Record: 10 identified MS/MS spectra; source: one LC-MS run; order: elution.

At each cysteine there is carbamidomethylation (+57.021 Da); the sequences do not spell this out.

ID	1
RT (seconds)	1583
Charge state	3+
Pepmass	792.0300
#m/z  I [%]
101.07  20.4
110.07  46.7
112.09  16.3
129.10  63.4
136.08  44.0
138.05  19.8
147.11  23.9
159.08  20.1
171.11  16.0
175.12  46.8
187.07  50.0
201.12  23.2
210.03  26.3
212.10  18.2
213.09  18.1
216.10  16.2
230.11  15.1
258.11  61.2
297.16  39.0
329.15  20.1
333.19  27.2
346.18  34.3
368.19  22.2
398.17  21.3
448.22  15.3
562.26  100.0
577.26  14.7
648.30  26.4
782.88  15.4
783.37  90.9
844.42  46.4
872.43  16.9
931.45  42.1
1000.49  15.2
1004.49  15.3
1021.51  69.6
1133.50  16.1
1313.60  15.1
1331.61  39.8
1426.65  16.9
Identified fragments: 101.07 (Q immonium); 112.09 (R-17 immonium); 159.08 (a2); 175.12 (y1); 187.07 (b2); 216.10 (y4-17(2+)); 230.11 (a3); 258.11 (b3); 297.16 (PAQ internal); 329.15 (b4); 333.19 (y3); 368.19 (PAQA internal); 398.17 (b5-18); 448.22 (y4); 577.26 (y5); 648.30 (y6); 844.42 (y8); 931.45 (y9); 1133.50 (y11); 1313.60 (y13-18); 1331.61 (y13)
Match: DAAASASTPAQAPTSDSPVAEDASR via the M+1 peak
Chance of being right: 85%
Lower-ranked matches: DAAASASTPAQ[+0.9840]APTSDSPVAEDASR 5%
Formula: C95H153N29O42 | Share of listed intensity explained: 47% | Measured neutral mass: 2373.068 Da (M+1 peak)

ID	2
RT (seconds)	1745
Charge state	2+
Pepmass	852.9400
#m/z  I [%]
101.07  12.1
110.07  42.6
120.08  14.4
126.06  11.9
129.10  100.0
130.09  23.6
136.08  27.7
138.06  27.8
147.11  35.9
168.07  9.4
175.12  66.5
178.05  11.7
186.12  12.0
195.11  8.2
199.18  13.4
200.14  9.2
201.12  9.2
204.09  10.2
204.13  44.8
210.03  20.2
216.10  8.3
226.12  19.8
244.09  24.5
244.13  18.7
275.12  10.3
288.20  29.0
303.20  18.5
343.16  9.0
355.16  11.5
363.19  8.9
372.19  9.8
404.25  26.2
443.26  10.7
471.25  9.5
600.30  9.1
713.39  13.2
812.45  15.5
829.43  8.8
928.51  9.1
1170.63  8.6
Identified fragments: 101.07 (Q immonium); 129.10 (y1-18); 130.09 (y1-17); 147.11 (y1); 186.12 (y2-18); 204.13 (y2); 226.12 (b2-18); 244.13 (b2); 303.20 (y3); 343.16 (DQV internal); 355.16 (b3-17); 372.19 (b3); 404.25 (y4); 443.26 (a4); 471.25 (b4); 600.30 (b5); 713.39 (b6); 812.45 (b7); 928.51 (y9-64); 1170.63 (y11-64)
Match: KDQVELVENM[+15.9949]VTVGK
Chance of being right: 90%
Formula: C72H125N19O26S | Share of listed intensity explained: 53% | Measured neutral mass: 1703.865 Da

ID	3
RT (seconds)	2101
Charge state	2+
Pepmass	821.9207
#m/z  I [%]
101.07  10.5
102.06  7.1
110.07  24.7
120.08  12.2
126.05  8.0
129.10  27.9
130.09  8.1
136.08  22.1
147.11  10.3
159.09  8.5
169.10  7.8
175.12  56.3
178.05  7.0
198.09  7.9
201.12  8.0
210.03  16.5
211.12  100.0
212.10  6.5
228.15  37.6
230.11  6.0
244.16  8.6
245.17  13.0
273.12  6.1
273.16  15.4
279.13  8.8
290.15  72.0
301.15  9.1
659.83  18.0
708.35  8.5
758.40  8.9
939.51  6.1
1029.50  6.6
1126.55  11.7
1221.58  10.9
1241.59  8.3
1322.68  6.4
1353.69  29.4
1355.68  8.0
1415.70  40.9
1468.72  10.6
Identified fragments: 136.08 (Y immonium); 159.09 (W immonium); 175.12 (y1); 211.12 (b2-17); 228.15 (b2); 273.12 (y2-17); 290.15 (y2); 659.83 (y11(2+)); 708.35 (y12(2+)); 939.51 (b9); 1221.58 (y10); 1353.69 (b12); 1415.70 (y12); 1468.72 (b13)
Match: ARPPPYTGVWLDDR
Chance of being right: 90%
Formula: C75H111N21O21 | Share of listed intensity explained: 61% | Measured neutral mass: 1641.827 Da

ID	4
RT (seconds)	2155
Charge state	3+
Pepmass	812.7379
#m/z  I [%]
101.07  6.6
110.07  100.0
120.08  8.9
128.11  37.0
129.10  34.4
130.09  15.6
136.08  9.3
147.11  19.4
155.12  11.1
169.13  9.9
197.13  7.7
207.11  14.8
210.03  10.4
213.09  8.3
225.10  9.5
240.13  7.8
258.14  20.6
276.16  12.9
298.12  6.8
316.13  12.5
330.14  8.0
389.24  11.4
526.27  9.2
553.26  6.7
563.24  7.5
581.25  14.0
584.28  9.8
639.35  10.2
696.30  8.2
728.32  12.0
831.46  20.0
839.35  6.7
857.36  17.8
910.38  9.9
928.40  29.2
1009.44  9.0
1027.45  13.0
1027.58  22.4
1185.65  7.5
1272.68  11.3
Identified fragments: 101.07 (Q immonium); 110.07 (H immonium); 120.08 (F immonium); 128.11 (a1); 129.10 (y1-18); 130.09 (y1-17); 147.11 (y1); 169.13 (PV-28 internal); 197.13 (PV internal); 225.10 (HS internal); 258.14 (y2-18); 276.16 (y2); 298.12 (b2-18); 316.13 (b2); 330.14 (TNN internal); 389.24 (y3); 526.27 (PVTNN internal); 553.26 (a4); 563.24 (b4-18); 581.25 (b4); 639.35 (PVTNNL internal); 728.32 (b5); 831.46 (y7); 839.35 (b6-18); 857.36 (b6); 910.38 (b7-18); 928.40 (b7); 1027.58 (y9); 1185.65 (y11); 1272.68 (y12)
Match: [+42.0106]-LCQHFEAVHSGTPVTNNLLEK
Chance of being right: 99%
Formula: C106H166N30O34S | Share of listed intensity explained: 83% | Measured neutral mass: 2435.192 Da

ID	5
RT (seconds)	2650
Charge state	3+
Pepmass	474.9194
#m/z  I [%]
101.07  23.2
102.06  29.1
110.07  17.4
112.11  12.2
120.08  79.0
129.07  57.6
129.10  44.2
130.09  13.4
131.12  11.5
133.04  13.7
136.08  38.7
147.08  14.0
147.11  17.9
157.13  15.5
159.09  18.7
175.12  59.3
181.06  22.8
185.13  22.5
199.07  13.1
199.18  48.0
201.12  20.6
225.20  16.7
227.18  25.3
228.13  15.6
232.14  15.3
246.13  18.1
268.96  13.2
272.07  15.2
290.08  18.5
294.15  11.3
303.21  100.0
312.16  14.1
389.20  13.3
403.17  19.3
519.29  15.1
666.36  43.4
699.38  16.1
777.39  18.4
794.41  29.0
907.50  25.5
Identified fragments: 101.07 (Q immonium); 102.06 (a1); 120.08 (F immonium); 133.04 (C(cam) immonium); 175.12 (y1); 199.18 (LL-28 internal); 227.18 (LL internal); 272.07 (b2-18); 290.08 (b2); 303.21 (y2); 389.20 (y6-17(2+)); 403.17 (b3); 519.29 (y4); 666.36 (y5); 777.39 (y6-17); 794.41 (y6); 907.50 (y7)
Match: [+42.0106]-SCLLLQFTDKR
Chance of being right: 99%
Formula: C62H103N17O19S | Share of listed intensity explained: 56% | Measured neutral mass: 1421.736 Da

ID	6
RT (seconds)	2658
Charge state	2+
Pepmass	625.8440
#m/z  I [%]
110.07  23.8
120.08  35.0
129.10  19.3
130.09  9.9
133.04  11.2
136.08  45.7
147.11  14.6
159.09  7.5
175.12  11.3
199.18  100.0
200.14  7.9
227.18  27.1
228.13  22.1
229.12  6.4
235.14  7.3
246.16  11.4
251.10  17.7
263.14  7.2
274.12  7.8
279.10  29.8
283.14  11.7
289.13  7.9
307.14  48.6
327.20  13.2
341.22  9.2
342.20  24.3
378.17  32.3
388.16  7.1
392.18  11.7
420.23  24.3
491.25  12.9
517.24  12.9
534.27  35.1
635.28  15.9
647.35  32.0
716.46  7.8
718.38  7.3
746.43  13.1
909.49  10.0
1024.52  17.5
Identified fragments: 129.10 (y1-18); 130.09 (y1-17); 133.04 (C(cam) immonium); 136.08 (Y immonium); 147.11 (y1); 199.18 (a2); 200.14 (IN-28 internal); 227.18 (b2); 228.13 (IN internal); 229.12 (LD internal); 235.14 (YV-28 internal); 251.10 (DY-28 internal); 263.14 (YV internal); 274.12 (LC internal); 279.10 (DY internal); 289.13 (y2-18); 307.14 (y2); 327.20 (VIN internal); 341.22 (INL internal); 342.20 (b3); 378.17 (DYV internal); 388.16 (NLC internal); 392.18 (LDY internal); 420.23 (y3); 491.25 (LDYV internal); 517.24 (y4-17); 534.27 (y4); 647.35 (y5); 746.43 (y6); 909.49 (y7); 1024.52 (y8)
Match: ILDYVINLCK
Chance of being right: 99%
Formula: C57H95N13O16S | Share of listed intensity explained: 83% | Measured neutral mass: 1249.673 Da

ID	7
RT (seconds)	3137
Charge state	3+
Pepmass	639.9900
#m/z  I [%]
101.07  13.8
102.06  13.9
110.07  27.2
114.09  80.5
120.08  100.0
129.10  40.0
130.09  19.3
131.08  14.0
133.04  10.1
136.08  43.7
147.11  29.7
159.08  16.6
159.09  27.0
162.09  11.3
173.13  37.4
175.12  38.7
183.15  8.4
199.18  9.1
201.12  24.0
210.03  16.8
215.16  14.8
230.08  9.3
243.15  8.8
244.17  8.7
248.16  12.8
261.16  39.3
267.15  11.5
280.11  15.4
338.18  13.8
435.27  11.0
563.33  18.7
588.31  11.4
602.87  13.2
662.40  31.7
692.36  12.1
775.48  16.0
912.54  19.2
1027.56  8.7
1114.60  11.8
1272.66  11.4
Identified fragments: 101.07 (Q immonium); 110.07 (H immonium); 114.09 (a1); 120.08 (F immonium); 131.08 (SA-28 internal); 159.08 (SA internal); 175.12 (y1); 230.08 (ND internal); 261.16 (a2); 435.27 (y3); 563.33 (y4); 662.40 (y5); 692.36 (y12-17(2+)); 775.48 (y6); 912.54 (y7); 1027.56 (y8); 1114.60 (y9); 1272.66 (y11)
Match: [+42.0106]-VFNDQSASDHIVQFLR
Chance of being right: 99%
Formula: C85H128N24O27 | Share of listed intensity explained: 54% | Measured neutral mass: 1916.948 Da

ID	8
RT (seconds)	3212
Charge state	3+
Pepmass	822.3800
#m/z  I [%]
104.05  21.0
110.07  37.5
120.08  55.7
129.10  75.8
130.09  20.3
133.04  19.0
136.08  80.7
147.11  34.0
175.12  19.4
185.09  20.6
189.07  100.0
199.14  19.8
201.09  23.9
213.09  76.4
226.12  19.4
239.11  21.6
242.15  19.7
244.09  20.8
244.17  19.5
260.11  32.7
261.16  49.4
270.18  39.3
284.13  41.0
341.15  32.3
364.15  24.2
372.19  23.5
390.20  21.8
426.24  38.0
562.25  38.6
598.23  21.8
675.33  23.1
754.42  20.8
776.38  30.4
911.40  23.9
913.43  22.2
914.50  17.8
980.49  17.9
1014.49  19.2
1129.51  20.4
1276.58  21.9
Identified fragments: 104.05 (M immonium); 110.07 (H immonium); 120.08 (F immonium); 129.10 (y1-18); 130.09 (y1-17); 136.08 (Y immonium); 147.11 (y1); 185.09 (PD-28 internal); 189.07 (b2); 201.09 (AE internal); 213.09 (PD internal); 226.12 (GAP internal); 239.11 (TH internal); 242.15 (AGL internal); 244.09 (EN internal); 260.11 (b3); 261.16 (y2); 284.13 (APD internal); 341.15 (GAPD internal); 364.15 (AEY internal); 372.19 (y3-18); 390.20 (y3); 562.25 (y5); 675.33 (y6); 776.38 (y7); 913.43 (y8); 1014.49 (y9); 1129.51 (y10); 1276.58 (y11)
Match: MGAPDAGLAEYLFDTHTLGN[+0.9840]ENK
Chance of being right: 98%
Formula: C107H161N27O38S | Share of listed intensity explained: 80% | Measured neutral mass: 2464.118 Da

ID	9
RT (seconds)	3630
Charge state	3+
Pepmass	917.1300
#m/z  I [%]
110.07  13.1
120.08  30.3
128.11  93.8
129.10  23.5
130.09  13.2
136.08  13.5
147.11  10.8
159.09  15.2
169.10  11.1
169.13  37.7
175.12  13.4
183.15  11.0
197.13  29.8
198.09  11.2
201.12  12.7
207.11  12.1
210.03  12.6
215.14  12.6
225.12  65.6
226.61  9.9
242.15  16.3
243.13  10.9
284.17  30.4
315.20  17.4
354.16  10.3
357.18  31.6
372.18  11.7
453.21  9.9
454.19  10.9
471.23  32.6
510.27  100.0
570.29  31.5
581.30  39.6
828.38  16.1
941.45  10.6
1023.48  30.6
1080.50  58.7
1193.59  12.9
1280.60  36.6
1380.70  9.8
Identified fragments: 110.07 (H immonium); 128.11 (a1); 129.10 (y1-18); 130.09 (y1-17); 147.11 (y1); 169.10 (AP internal); 201.12 (SL internal); 207.11 (y3(2+)); 215.14 (a2); 225.12 (b2-18); 242.15 (LQ internal); 243.13 (b2); 284.17 (y2); 354.16 (EEL-18 internal); 357.18 (b3); 372.18 (EEL internal); 453.21 (b4-18); 454.19 (b4-17); 471.23 (b4); 510.27 (y4); 570.29 (b5); 581.30 (y5); 828.38 (b7); 941.45 (b8); 1023.48 (y9); 1080.50 (y10); 1193.59 (y11); 1280.60 (y12)
Match: [+42.0106]-LSNNVEELLQSSLSLGGQEQAPEHK
Chance of being right: 99%
Formula: C116H189N33O44 | Share of listed intensity explained: 78% | Measured neutral mass: 2748.368 Da

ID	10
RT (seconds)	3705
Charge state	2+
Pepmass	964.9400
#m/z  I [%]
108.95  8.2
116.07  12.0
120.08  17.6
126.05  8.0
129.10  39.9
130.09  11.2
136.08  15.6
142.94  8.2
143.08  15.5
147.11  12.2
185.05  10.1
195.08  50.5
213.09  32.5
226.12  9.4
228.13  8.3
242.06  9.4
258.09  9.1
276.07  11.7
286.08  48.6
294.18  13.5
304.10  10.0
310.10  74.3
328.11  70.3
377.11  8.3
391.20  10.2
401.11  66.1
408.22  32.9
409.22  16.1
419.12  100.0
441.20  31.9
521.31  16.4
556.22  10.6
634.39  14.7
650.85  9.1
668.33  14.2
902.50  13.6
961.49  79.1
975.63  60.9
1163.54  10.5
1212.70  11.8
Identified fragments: 116.07 (a1); 120.08 (F immonium); 129.10 (y1-18); 130.09 (y1-17); 147.11 (y1); 213.09 (DP internal); 228.13 (LN internal); 276.07 (CD internal); 286.08 (b2-18); 294.18 (y2); 304.10 (b2); 328.11 (DPD internal); 391.20 (y3-17); 401.11 (b3-18); 408.22 (y3); 419.12 (b3); 441.20 (PDDL internal); 521.31 (y4); 634.39 (y5); 668.33 (PDDLLN internal); 961.49 (y8)
Match: [+42.0106]-TCDISFSDPDDLLNFK
Chance of being right: 90%
Formula: C84H125N19O31S | Share of listed intensity explained: 64% | Measured neutral mass: 1927.865 Da

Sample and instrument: Source species: Homo sapiens. The digesting enzyme was trypsin. Peptide fragmentation: HCD.